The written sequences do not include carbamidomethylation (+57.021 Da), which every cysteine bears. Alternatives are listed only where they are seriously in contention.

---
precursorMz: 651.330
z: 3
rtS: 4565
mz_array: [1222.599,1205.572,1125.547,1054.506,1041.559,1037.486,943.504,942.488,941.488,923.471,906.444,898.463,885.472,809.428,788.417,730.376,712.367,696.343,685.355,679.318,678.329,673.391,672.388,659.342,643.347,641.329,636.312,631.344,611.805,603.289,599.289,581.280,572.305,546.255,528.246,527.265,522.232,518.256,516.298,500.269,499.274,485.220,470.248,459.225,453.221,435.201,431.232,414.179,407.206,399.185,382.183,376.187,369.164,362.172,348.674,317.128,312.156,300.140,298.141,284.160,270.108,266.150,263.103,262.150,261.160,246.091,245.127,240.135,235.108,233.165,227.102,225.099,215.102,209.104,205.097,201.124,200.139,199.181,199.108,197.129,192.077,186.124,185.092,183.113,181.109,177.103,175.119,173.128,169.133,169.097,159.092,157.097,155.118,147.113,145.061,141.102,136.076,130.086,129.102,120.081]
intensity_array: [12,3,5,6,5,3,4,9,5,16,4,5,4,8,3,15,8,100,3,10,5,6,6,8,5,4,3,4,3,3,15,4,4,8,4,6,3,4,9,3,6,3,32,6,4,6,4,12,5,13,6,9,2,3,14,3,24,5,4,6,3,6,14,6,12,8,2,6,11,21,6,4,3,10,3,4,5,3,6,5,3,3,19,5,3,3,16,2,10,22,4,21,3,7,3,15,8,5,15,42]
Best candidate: SPVDFLAPAMNLPEAHSR [99%]
Molecular formula: C86H134N24O26S
Share of listed intensity explained: 81%
Measured neutral mass: 1950.968 Da
Residues whose order the peaks leave open: S1-P2, A15-H16
Labelled peaks: 696.34 y6, 120.08 immonium F, 470.25 y4, 312.16 internal-PVD, 169.10 internal-AP, 157.10 a2, 233.17 internal-FL-CO, 185.09 b2, 175.12 y1, 923.47 y8, 141.10 internal-AP-CO, 730.38 b7, 599.29 y5, 348.67 y6++, 263.10 internal-DF, 399.19 b4, 1222.60 y11, 414.18 internal-PAMN, 261.16 internal-FL, 235.11 internal-DF-CO, 679.32 y6-NH3, 169.13 internal-PV-CO, 209.10 internal-AH, 376.19 internal-DFL, 546.26 b5, 246.09 internal-MN, 659.34 b6, 712.37 b7-H2O, 809.43 y7, 262.15 y2, 1054.51 y9, 382.18 y3-NH3, 459.23 internal-PVDF, 284.16 b3, 199.11 internal-PE-CO, 435.20 internal-PEAH, 240.14 internal-APA, 227.10 internal-PE, 266.15 b3-H2O, 527.27 internal-PAMNL, 1125.55 y10, 197.13 internal-PV, 898.46 b9, 300.14 internal-PAM, 678.33 y6-H2O, 643.35 internal-PVDFLA, 641.33 b6-H2O, 528.25 b5-H2O, 298.14 internal-PEA, 631.34 a6, 225.10 internal-HS, 906.44 y8-NH3, 572.31 internal-PVDFL, 453.22 y4-NH3, 581.28 y5-H2O, 603.29 y11-NH3++, 1205.57 y11-NH3, 362.17 internal-VDF, 522.23 internal-PEAHS, 215.10 internal-VD, 611.81 y11++, 181.11 internal-AH-CO, 1037.49 y9-NH3, 317.13 internal-AMN, 245.13 y2-NH3

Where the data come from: Digestion enzyme: trypsin. Acquisition: HCD on Q Exactive.